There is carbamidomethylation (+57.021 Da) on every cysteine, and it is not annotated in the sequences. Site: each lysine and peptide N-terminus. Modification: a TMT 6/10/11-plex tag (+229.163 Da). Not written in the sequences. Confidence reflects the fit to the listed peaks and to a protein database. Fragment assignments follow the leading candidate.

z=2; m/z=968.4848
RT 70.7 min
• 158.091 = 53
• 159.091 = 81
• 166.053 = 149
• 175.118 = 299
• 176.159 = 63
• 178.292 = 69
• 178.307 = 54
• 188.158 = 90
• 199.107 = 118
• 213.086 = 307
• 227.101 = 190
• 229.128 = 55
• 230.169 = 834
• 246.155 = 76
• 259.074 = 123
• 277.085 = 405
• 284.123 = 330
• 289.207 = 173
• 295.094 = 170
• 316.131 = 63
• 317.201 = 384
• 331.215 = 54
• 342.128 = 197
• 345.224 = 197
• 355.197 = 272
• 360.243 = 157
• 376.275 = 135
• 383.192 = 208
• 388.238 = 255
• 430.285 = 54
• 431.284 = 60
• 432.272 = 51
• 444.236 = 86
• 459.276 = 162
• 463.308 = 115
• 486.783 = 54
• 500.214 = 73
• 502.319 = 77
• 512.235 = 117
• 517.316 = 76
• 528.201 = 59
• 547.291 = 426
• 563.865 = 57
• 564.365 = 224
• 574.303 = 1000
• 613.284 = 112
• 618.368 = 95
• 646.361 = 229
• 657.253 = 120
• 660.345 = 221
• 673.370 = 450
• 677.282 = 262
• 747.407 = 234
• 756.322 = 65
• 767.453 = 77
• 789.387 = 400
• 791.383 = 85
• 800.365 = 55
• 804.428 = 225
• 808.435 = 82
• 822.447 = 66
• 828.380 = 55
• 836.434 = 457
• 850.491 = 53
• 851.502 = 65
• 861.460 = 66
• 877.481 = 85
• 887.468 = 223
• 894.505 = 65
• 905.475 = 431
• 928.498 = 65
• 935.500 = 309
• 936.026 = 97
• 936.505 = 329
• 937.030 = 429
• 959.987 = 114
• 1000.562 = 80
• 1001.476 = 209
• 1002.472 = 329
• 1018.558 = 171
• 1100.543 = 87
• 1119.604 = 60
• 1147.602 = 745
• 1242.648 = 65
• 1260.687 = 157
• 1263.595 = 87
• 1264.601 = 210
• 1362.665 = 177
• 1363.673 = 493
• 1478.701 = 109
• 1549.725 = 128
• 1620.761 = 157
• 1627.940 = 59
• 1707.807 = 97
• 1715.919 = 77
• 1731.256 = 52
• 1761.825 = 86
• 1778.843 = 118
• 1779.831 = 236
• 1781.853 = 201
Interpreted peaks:
| m/z | ion |
|---|---|
| 175.118 | y1 +R |
| 246.155 | y2 +A |
| 345.224 | y3 +V |
| 660.345 | y5 +WE |
| 789.387 | y6 +E |
| 1100.543 | y9 +VPD |
| 1263.595 | y10 +Y |
| 1362.665 | y11 +V |
| 317.201 | b1 +S |
| 388.238 | b2 +A |
| 459.276 | b3 +A |
| 574.303 | b4 +D |
| 673.370 | b5 +V |
| 836.434 | b6 +Y |
| 935.500 | b7 +V |
| 158.091 | y1-NH3 |
| 229.128 | y2-NH3 |
| 289.207 | a1 |
| 360.243 | a2 |
| 431.284 | a3 |
| 808.435 | a6 |
| 342.128 | internal-PDE |
| 657.253 | internal-PDEWE |
| 756.322 | internal-PDEWEV |
| 159.091 | imm. W |
| 230.169 | whole tag |
| 936.505 | b7 isotope |
Proposed peptide: SAADVYVPDEWEVAR (prob. 0.99)
Mods: only the fixed ones; Bond coverage: 12 of 14; Termini: one end was not made by the enzyme; Order taken from the database: P8-D9, W11-E12

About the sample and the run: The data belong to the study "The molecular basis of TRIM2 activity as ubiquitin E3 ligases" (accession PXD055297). The study covers Homo sapiens and Mus musculus. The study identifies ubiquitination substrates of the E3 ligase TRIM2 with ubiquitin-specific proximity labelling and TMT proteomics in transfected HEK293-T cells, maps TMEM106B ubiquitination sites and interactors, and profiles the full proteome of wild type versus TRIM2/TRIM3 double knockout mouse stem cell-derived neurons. The protease here was trypsin. Frag. method: HCD.